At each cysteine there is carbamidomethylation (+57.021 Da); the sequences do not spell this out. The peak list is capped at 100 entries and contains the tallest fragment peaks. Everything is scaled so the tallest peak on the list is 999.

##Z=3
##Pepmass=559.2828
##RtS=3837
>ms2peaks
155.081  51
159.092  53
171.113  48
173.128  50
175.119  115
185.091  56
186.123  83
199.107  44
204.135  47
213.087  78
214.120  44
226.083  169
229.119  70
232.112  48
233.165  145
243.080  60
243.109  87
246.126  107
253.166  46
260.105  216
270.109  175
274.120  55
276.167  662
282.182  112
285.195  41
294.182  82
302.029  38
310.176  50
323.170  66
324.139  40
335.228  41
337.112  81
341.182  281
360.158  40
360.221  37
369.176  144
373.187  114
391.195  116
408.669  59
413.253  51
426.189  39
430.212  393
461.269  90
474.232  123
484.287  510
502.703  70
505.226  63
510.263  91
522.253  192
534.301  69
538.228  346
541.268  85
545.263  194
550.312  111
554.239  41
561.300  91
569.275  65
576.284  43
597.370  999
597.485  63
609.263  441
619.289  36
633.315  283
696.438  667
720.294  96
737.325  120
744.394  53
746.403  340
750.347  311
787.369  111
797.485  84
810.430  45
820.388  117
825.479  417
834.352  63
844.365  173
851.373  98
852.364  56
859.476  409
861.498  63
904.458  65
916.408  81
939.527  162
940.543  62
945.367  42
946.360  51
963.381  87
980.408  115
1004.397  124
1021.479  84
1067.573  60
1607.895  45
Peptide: IRVDIVENQAM(+15.99)DTR [0.99]
Precursor mass error: -5.6 ppm
Matched intensity: 49%
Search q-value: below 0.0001
Residues the ladder does not order: I1-D4
Peak identities: 175.12 y1, 229.12 int. DI, 243.11 int. NQ, 253.17 b2-NH3, 276.17 y2, 360.16 y6-H2O^2, 373.19 y3-H2O, 391.20 y3, 413.25 b7^2, 426.19 y7^2, 461.27 b8-H2O^2, 474.23 y4-CH4SO, 484.29 b4, 534.30 b9^2, 538.23 y4, 561.30 b10-NH3^2, 597.37 b5, 609.26 y5, 696.44 b6, 720.29 y6-NH3, 737.33 y6, 787.37 y7-CH4SO, 797.49 a7, 825.48 b7, 834.35 y7-NH3, 851.37 y7, 916.41 y8-CH4SO, 939.53 b8, 963.38 y8-NH3, 980.41 y8, 1067.57 b9

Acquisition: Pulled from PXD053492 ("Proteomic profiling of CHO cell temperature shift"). Species of origin: Cricetulus griseus. Conditions of this sample: strain: CHO-K1 (monoclonal antibody producing); material: cells; medium: SFM-II; treatment: 37 °C (no shift). Digestion: trypsin. The instrument was Orbitrap Eclipse, and the fragmentation method was HCD.